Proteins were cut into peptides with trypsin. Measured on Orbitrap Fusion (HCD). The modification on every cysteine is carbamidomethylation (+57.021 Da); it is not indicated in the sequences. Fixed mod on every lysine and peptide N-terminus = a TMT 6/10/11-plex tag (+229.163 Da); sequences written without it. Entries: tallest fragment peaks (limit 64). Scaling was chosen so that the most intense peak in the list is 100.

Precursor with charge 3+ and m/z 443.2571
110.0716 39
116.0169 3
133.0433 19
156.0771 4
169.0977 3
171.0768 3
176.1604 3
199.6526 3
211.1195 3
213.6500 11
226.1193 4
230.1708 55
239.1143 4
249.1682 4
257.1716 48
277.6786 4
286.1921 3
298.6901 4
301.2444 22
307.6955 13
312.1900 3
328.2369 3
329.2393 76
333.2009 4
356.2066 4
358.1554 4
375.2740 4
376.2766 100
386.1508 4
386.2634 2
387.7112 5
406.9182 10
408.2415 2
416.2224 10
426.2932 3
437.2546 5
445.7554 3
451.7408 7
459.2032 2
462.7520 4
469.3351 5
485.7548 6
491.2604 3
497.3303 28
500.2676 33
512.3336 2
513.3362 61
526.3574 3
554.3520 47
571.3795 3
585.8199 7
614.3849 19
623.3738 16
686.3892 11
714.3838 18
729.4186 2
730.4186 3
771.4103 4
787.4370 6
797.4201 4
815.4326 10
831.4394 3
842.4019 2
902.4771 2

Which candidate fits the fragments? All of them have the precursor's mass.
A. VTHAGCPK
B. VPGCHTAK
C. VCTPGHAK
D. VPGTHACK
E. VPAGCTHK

E, i.e. VPAGCTHK.

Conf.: 0.99
Matched peaks:
* 376.28 = y1
* 329.24 = b1
* 513.34 = y2
* 230.17 = whole tag
* 257.17 = y2²⁺
* 554.35 = b4
* 110.07 = imm. H
* 500.27 = y7²⁺
* 497.33 = b3
* 301.24 = a1
* 614.38 = y3
* 133.04 = imm. C(cam)
* 714.38 = b5
* 307.70 = y3²⁺
* 686.39 = a5
* 815.43 = b6
* 416.22 = y5²⁺
* 451.74 = y6²⁺
* 787.44 = a6
* 387.71 = y4²⁺
* 469.34 = a3
* 437.25 = precursor-H2O³⁺
* 386.15 = internal PAGC
* 226.12 = internal PAG
* 797.42 = b6-H2O
* 298.69 = y3-H2O²⁺
* 239.11 = internal TH
* 831.44 = y5
* 169.10 = internal PA
* 526.36 = a4
* 211.12 = internal TH-CO
* 426.29 = b2
* 491.26 = y7-H2O²⁺
* 902.48 = y6